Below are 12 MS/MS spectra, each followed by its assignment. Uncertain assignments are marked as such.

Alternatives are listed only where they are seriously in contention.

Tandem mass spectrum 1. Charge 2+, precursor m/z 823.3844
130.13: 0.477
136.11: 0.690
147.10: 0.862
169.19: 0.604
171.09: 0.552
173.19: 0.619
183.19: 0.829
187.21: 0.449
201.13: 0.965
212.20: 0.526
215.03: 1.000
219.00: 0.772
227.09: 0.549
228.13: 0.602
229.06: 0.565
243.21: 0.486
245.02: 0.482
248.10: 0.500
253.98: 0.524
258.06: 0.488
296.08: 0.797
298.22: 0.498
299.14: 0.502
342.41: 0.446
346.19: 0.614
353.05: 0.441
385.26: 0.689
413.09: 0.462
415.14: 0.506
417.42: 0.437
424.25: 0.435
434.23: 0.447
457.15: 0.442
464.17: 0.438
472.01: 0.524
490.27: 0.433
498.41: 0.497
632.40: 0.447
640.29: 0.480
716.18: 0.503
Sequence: no peptide assigned

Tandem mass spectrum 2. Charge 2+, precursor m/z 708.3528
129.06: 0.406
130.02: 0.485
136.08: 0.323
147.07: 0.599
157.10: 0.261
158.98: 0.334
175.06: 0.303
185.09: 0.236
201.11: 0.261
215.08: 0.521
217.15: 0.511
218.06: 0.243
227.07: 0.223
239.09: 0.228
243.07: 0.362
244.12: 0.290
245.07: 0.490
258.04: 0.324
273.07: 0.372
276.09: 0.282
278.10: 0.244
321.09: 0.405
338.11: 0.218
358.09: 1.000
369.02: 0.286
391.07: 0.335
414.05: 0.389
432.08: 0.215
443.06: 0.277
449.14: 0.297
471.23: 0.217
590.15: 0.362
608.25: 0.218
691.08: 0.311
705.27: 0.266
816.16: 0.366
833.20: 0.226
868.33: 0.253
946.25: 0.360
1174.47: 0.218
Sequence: EELIKEM(ox)AKT(ph)K
Certainty: 0.90
Fragment annotation:
- 147.07: y1 +K
- 338.11: y5²⁺
- 129.06: y1-H2O
- 358.09: y3-H3PO4
- 705.27: y6-H3PO4

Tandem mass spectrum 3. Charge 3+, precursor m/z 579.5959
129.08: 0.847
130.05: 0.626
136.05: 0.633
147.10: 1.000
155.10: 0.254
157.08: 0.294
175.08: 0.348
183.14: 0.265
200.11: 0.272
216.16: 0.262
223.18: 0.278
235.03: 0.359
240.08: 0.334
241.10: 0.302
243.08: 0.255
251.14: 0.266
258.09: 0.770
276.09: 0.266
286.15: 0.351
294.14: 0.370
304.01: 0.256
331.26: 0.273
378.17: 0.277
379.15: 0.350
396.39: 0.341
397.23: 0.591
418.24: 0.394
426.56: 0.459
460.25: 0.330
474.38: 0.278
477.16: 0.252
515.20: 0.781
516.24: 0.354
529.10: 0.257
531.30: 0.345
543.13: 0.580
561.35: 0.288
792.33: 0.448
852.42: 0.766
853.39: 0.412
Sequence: unassigned

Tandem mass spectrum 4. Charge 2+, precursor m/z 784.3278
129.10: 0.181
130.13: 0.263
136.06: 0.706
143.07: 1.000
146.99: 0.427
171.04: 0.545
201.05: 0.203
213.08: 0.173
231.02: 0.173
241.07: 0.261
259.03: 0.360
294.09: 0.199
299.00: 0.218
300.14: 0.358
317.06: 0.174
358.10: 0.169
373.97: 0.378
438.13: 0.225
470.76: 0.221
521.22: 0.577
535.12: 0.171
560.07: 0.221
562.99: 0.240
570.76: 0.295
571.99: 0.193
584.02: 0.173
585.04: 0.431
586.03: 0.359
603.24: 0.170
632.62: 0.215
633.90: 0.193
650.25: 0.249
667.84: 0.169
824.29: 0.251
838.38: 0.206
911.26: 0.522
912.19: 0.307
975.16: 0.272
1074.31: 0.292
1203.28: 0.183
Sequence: unidentified

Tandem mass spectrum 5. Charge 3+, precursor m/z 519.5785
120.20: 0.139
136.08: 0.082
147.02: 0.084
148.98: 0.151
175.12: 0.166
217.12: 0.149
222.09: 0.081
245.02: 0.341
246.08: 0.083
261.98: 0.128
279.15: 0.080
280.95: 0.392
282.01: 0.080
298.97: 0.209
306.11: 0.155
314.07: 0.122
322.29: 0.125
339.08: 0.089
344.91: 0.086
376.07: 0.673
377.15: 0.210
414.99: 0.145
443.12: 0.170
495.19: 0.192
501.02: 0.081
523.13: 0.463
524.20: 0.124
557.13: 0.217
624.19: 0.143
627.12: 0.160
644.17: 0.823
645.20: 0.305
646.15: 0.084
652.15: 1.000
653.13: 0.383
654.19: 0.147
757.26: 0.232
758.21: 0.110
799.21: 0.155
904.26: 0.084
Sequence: AIEDKSRSLNES(ph)K
Certainty: 0.80
Next best: none of these (0.20)
Fragment annotation:
- 147.02: y1 +K
- 443.12: y3 +ES(ph)
- 222.09: y3²⁺
- 557.13: y4 +N
- 757.26: y6 +SL
- 644.17: b6
- 279.15: b5²⁺ or y4²⁺
- 314.07: y2 or b3
- 501.02: b9²⁺ or y8²⁺
- 645.20: b6 iso1
- 758.21: y6 iso1

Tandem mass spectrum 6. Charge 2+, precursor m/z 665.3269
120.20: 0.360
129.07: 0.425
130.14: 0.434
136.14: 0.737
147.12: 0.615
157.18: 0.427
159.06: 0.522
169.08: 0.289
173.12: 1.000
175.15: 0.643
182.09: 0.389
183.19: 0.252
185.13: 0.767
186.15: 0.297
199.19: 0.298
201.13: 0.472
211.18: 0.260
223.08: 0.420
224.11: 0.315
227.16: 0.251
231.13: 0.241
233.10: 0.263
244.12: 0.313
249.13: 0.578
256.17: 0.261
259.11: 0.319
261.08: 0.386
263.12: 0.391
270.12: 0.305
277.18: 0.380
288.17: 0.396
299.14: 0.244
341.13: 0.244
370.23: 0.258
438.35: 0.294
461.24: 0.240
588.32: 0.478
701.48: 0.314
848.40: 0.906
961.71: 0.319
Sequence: DLAT(ph)FLYHLR isolated at M+1
Certainty: 0.99
Protein: Solute carrier family 12 member 6 (Slc12a6, Q924N4); Protein positions: 959-968; Species: Mus musculus
Fragment annotation:
- 175.15: y1 +R
- 288.17: y2 +L
- 588.32: y4 +YH
- 701.48: y5 +L
- 848.40: y6 +F
- 157.18: y1-H2O
- 270.12: y2-H2O
- 211.18: b2-H2O
- 201.13: a2
- 120.20: imm F
- 136.14: imm Y

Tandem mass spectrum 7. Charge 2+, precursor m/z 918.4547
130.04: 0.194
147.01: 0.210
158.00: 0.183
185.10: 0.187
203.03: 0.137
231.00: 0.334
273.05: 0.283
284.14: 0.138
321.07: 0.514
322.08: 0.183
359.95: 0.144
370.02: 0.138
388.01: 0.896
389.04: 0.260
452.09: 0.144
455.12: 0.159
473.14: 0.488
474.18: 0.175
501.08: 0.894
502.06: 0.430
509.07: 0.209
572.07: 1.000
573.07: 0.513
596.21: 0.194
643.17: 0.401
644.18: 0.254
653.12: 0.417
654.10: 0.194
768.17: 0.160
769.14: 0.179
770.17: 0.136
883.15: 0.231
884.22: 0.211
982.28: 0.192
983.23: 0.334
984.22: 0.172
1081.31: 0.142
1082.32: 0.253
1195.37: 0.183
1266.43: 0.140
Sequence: no peptide assigned

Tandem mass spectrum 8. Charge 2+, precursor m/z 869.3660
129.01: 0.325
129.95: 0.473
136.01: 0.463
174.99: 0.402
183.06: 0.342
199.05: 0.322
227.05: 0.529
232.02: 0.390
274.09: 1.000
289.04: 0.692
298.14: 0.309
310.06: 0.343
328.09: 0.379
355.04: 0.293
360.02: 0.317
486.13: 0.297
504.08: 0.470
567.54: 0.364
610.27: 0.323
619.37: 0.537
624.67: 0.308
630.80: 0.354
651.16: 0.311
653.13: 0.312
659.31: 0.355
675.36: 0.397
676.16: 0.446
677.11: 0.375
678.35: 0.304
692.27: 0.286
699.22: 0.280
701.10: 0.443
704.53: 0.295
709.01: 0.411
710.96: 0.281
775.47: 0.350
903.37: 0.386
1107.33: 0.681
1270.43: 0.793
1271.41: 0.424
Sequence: CQGVY(ph)GFQVSEADVR
Certainty: 0.99
Protein: Mesothelin (Msln, Q61468); Protein positions: 171-185; Species: Mus musculus
Fragment annotation:
- 174.99: y1 +R
- 274.09: y2 +V
- 676.16: y6
- 775.47: y7 +V
- 903.37: y8 +Q
- 1107.33: y10 +GF
- 232.02: b2 +CQ
- 289.04: b3 +G

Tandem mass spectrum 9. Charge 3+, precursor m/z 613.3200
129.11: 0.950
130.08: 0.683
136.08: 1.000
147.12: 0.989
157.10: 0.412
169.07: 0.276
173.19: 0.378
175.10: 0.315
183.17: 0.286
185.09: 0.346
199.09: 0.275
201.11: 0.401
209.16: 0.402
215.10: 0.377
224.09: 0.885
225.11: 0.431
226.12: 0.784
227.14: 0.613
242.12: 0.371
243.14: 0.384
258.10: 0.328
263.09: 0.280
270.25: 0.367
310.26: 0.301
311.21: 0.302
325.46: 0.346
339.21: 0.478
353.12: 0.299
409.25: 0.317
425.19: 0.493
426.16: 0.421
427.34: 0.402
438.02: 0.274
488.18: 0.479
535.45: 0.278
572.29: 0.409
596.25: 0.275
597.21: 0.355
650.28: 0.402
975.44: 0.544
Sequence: no peptide assigned

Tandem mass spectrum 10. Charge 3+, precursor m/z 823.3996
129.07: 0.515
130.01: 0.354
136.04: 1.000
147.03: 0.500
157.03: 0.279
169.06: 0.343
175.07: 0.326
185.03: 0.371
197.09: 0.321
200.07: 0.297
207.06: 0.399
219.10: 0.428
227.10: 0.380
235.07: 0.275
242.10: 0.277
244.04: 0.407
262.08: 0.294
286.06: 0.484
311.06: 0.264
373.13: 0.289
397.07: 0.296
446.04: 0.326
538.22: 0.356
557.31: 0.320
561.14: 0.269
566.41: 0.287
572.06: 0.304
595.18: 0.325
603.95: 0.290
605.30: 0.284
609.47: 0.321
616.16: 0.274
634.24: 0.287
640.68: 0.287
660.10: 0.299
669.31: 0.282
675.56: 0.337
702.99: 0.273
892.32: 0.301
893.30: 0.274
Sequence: unknown

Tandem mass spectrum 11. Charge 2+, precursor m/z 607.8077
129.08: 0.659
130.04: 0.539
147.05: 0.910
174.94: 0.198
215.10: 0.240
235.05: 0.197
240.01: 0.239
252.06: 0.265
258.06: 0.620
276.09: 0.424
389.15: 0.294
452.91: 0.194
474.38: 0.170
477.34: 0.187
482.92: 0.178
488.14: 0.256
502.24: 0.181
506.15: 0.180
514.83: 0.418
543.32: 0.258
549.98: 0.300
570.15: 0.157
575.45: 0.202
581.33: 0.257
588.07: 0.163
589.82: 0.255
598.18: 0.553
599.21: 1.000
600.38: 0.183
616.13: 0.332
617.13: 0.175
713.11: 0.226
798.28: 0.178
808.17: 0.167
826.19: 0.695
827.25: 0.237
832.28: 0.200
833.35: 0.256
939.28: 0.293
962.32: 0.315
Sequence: HLRT(ph)HTLEK
Certainty: 0.75
Next best: (ac)-EY(ph)AVKIIEK (0.15)
Fragment annotation (top candidate):
- 147.05: y1 +K
- 276.09: y2 +E
- 482.92: y7²⁺
- 588.07: b4
- 826.19: b6 +HT
- 939.28: b7 +L
- 129.08: y1-H2O
- 258.06: y2-H2O
- 570.15: b4-H2O
- 798.28: a6
- 389.15: y3 or b3-H2O
- 808.17: y6 or b6-H2O
- 599.21: parent-H2O²⁺
- 827.25: b6 iso1

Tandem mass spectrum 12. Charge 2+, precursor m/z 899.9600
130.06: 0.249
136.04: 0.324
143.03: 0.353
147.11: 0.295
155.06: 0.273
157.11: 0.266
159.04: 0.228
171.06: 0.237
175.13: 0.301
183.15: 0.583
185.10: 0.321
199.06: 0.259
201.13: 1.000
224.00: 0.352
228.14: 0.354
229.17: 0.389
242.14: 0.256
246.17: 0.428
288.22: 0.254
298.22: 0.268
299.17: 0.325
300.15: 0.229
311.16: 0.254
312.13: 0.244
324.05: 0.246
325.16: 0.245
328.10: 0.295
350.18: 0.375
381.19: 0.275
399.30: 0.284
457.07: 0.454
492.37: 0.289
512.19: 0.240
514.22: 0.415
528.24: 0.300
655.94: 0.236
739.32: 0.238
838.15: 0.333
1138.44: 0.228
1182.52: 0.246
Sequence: VTPTEACLDKNILAT(ph)K isolated at M+2
Certainty: 0.98
Fragment annotation:
- 147.11: y1 +K
- 328.10: y2 +T(ph)
- 512.19: y4 +LA
- 739.32: y6 +NI
- 201.13: b2 +VT
- 298.22: b3 +P
- 528.24: b5 +TE
- 130.06: y1-NH3
- 311.16: y2-NH3
- 183.15: b2-H2O
- 381.19: b4-H2O or y3-H2O
- 399.30: b4 or y3

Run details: The sample under study is from Mus musculus. The instrument in this experiment was Orbitrap Fusion Lumos. Fragment tolerance: 0.5 m/z.